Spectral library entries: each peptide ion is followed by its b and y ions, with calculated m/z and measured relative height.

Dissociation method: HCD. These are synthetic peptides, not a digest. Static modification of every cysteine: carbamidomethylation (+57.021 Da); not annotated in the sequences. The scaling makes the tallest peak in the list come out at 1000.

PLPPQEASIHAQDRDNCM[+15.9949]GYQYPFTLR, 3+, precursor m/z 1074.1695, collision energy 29
175.119 = 186 y1+ | 211.144 = 1000 b2+ | 308.197 = 132 b3+ |
633.372 = 149 y5+ | 918.911 = 210 y14++ | 1040.454 = 134 y16++ |
1075.973 = 248 y17++ | 1144.502 = 416 y18++ | 1201.044 = 149 y19++ |
1213.037 = 153 b21++ | 1244.560 = 140 y20++ | 1280.079 = 222 y21++ |
1344.600 = 251 y22++ | 1457.156 = 689 y24++ | 1505.682 = 621 y25++

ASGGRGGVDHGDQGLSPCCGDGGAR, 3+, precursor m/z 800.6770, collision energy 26
360.199 = 247 y4+ | 429.220 = 73 b5+ | 447.712 = 226 b10++ |
475.184 = 466 y9++ | 476.223 = 90 b11++ | 518.700 = 234 y10++ |
533.737 = 281 b12++ | 597.766 = 486 b13++ | 626.277 = 724 b14++ |
682.819 = 695 b15++ | 692.278 = 89 y7+ | 726.335 = 820 b16++ |
757.359 = 262 b9+ | 822.336 = 140 y16++ | 854.876 = 81 b18++ |
894.418 = 152 b10+ | 949.361 = 1000 y9+ | 1020.916 = 145 b21++ |
1036.393 = 757 y10+ | 1121.477 = 85 y23++ | 1149.478 = 98 y11+ |
1206.499 = 170 y12+

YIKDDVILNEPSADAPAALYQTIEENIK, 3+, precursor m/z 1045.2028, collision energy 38
147.113 = 353 y1+ | 260.197 = 294 y2+ | 277.155 = 267 b2+ |
374.240 = 591 y3+ | 503.282 = 657 y4+ | 520.277 = 223 b4+ |
632.325 = 982 y5+ | 635.304 = 479 b5+ | 734.372 = 682 b6+ |
745.398 = 770 y13++ | 745.409 = 770 y6+ | 846.457 = 870 y7+ |
847.456 = 1000 b7+ | 960.540 = 266 b8+ | 974.515 = 613 y8+ |
1074.583 = 96 b9+ | 1137.579 = 728 y9+ | 1203.626 = 292 b10+ |
1250.663 = 289 y10+ | 1321.700 = 273 y11+ | 1392.737 = 74 y12+ |
1489.790 = 569 y13+

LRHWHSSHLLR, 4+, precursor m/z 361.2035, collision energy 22
175.119 = 655 y1+ | 201.147 = 319 y3++ | 204.129 = 89 b3++ |
269.677 = 136 y4++ | 270.192 = 163 b2+ | 283.828 = 224 y7+++ |
288.203 = 969 y2+ | 297.169 = 105 b4++ | 345.854 = 472 y8+++ |
347.842 = 509 b8+++ | 356.709 = 1000 y6++ | 365.698 = 224 b5++ |
385.537 = 83 b9+++ | 391.541 = 87 y9+++ | 401.287 = 852 y3+ |
407.251 = 602 b3+ | 409.214 = 162 b6++ | 423.232 = 98 b10+++ |
425.238 = 941 y7++ | 443.574 = 94 y10+++ | 452.730 = 97 b7++ |
518.278 = 84 y8++ | 521.260 = 521 b8++ | 593.331 = 159 b4+ |
625.378 = 130 y5+ | 712.410 = 139 y6+ | 730.390 = 75 b5+

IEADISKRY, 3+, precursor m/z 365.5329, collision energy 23
182.081 = 4 y1+ | 233.642 = 1 y3++ | 243.134 = 58 b2+ |
277.158 = 7 y4++ | 314.171 = 3 b3+ | 333.700 = 90 y5++ |
338.182 = 12 y2+ | 391.214 = 53 y6++ | 426.732 = 493 y7++ |
429.198 = 17 b4+ | 466.277 = 25 y3+ | 491.254 = 1000 y8++ |
542.282 = 1 b5+ | 553.309 = 87 y4+ | 666.393 = 23 y5+ |
781.420 = 24 y6+ | 852.457 = 2 y7+

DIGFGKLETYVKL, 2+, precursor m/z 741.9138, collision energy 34
132.102 = 19 y1+ | 229.118 = 321 b2+ | 260.197 = 1000 y2+ |
286.140 = 424 b3+ | 359.265 = 122 y3+ | 433.208 = 60 b4+ |
481.253 = 16 b9++ | 490.230 = 47 b5+ | 497.303 = 27 y8++ |
522.329 = 43 y4+ | 525.813 = 44 y9++ | 562.785 = 9 b10++ |
599.348 = 52 y10++ | 618.325 = 70 b6+ | 623.376 = 71 y5+ |
627.858 = 183 y11++ | 676.366 = 29 b12++ | 684.400 = 55 y12++ |
731.409 = 122 b7+ | 752.419 = 58 y6+ | 860.451 = 108 b8+ |
865.503 = 86 y7+ | 961.499 = 115 b9+ | 993.598 = 27 y8+ |
1050.619 = 154 y9+ | 1124.562 = 144 b10+ | 1197.688 = 32 y10+ |
1223.631 = 87 b11+ | 1254.709 = 120 y11+

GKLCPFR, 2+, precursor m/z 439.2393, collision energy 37
175.119 = 426 y1+ | 186.124 = 454 b2+ | 299.208 = 145 b3+ |
322.187 = 33 y2+ | 410.729 = 26 y6++ | 419.240 = 654 y3+ |
459.238 = 19 b4+ | 579.271 = 791 y4+ | 692.355 = 1000 y5+

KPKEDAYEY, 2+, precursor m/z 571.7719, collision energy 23
182.081 = 384 y1+ | 226.155 = 60 b2+ | 311.124 = 118 y2+ |
354.250 = 16 b3+ | 416.714 = 72 b7++ | 474.187 = 29 y3+ |
481.235 = 1000 b8++ | 483.293 = 15 b4+ | 507.724 = 13 y8++ |
545.224 = 12 y4+ | 598.320 = 32 b5+ | 669.357 = 76 b6+ |
832.420 = 427 b7+ | 917.389 = 52 y7+ | 961.463 = 485 b8+ |
1014.441 = 117 y8+

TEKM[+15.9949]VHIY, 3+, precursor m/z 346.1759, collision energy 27
182.081 = 1000 y1+ | 231.098 = 99 b2+ | 295.165 = 329 y2+ |
371.681 = 255 b6++ | 403.715 = 265 y6++ | 432.224 = 187 y3+ |
468.236 = 247 y7++ | 531.293 = 153 y4+ | 605.296 = 85 b5+ |
678.328 = 257 y5+ | 742.355 = 163 b6+